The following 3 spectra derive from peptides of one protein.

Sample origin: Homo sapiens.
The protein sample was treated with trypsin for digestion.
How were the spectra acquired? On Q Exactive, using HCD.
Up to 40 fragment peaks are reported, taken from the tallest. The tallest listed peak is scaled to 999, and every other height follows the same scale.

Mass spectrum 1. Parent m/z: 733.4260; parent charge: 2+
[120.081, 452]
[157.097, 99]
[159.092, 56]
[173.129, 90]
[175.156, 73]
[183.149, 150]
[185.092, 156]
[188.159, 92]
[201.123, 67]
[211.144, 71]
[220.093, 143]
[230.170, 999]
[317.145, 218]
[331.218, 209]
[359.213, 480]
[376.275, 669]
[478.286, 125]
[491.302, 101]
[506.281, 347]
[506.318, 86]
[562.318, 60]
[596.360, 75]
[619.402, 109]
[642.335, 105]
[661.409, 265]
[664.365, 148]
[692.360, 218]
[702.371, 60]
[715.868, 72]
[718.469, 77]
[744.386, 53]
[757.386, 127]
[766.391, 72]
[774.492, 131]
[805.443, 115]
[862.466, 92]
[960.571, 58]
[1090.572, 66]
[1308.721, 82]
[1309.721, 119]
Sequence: [TMT6plex]-EFWLGLDK[TMT6plex] (confident, 99%)
Peak identities: Imm-F = 120.081; Imm-W = 159.092; intact tag = 230.170; a1 = 331.218; b1 = 359.213; y1 = 376.275; a2 = 478.286; y2 = 491.302; b2 = 506.281; y4 = 661.409; a3 = 664.365; b3 = 692.360; y5 = 774.492; b4 = 805.443; b5 = 862.466; y6 = 960.571; b7 = 1090.572

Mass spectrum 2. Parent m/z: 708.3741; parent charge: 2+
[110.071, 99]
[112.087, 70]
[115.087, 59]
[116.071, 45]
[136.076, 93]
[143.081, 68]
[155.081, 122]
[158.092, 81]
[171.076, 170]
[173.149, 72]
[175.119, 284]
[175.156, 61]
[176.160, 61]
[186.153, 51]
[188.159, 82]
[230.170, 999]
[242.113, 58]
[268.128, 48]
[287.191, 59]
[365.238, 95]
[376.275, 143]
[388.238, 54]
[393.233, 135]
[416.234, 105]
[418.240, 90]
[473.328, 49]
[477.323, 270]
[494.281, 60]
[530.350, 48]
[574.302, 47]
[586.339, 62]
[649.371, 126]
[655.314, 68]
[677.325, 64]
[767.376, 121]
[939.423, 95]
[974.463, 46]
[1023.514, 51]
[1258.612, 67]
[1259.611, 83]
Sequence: [TMT6plex]-YTSADGDTK[TMT6plex] (confident, 99%)
Peak identities: Imm-Y = 136.076; intact tag = 230.170; a1 = 365.238; y1 = 376.275; b1 = 393.233; y2 = 477.323; b2 = 494.281; y4 = 649.371; b5 = 767.376; b7 = 939.423; y8 = 1023.514

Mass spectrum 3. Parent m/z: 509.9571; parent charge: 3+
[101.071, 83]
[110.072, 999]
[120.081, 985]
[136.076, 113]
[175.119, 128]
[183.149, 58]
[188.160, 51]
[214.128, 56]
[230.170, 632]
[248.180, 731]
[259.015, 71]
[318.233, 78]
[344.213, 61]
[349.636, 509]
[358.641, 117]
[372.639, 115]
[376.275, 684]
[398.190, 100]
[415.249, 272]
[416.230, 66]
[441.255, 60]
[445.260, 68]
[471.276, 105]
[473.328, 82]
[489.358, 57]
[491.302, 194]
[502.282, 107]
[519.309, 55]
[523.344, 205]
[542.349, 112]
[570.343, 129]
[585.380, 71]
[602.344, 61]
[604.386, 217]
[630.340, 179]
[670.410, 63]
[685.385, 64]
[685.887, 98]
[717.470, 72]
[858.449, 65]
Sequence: [TMT6plex]-NTGQLDFFK[TMT6plex] (confident, 99%)
Peak identities: Imm-Q = 101.071; Imm-F = 120.081; intact tag = 230.170; b1 = 344.213; y1 = 376.275; y5-NH3^2+ = 441.255; b2 = 445.260; b3 = 502.282; y2 = 523.344; a4 = 602.344; b4 = 630.340; y3 = 670.410; b6 = 858.449

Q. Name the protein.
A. Tenascin-N (TNN, Q9UQP3).

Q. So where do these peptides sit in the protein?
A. YTSADGDTK (477-485), NTGQLDFFK (1116-1124), EFWLGLDK (1139-1146).

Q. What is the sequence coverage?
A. 2% (26 of 1299 residues).